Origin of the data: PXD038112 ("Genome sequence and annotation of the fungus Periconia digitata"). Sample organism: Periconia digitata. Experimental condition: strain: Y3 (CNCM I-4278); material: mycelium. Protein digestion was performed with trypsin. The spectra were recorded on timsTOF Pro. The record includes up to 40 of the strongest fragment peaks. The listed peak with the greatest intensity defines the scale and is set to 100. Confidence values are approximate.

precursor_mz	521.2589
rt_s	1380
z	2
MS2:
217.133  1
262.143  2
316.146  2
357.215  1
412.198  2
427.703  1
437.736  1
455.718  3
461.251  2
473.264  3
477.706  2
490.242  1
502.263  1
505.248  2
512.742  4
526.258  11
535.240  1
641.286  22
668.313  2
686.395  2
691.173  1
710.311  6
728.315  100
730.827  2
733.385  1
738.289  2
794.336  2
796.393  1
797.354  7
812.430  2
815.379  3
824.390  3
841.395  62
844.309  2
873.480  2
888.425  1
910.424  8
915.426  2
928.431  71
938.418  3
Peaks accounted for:
y4 526.258
y5 +D 641.286
y6 +S 728.315
y7 +L 841.395
y8 +S 928.431
y6-H2O 710.311
y7-H2O++ 412.198
y8-H2O 910.424
y8-H2O++ 455.718
prec-NH3++ 512.742
int(LSD) 316.146
Suggested sequence: LSLSDYTSR
Chance of being right: 99%
PTMs: none | Chemical formula: C44H72N12O17 | Calculated mass: 1040.5138 Da | Explained intensity: 83% | Cleavages seen: 5 of 8 | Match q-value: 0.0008 | Taxon: Periconia digitata | Residues the ladder does not order: Y6-R9